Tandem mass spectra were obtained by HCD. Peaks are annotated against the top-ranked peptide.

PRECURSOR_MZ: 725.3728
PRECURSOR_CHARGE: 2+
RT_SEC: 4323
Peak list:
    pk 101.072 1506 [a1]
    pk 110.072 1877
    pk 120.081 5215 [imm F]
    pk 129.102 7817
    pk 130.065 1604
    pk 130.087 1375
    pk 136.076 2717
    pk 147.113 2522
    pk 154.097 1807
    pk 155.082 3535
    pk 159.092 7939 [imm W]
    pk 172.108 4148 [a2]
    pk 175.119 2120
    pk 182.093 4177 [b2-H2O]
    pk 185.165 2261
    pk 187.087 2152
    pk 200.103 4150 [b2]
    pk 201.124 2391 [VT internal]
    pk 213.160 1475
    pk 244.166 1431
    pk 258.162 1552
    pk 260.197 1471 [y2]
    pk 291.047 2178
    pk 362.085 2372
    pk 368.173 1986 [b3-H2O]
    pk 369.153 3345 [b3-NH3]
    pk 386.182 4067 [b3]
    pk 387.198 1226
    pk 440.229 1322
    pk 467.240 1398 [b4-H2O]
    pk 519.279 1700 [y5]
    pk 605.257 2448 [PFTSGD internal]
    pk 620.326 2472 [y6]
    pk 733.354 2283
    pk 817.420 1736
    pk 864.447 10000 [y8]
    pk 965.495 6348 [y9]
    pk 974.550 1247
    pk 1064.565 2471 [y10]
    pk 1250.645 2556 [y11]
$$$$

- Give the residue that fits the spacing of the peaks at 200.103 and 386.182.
  The gap amounts to 186.079; the matching residue is tryptophan (W) at residue mass 186.079.

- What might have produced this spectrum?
  QAWVTPFTSGDKI
Posterior probability: 99%
Also possible: -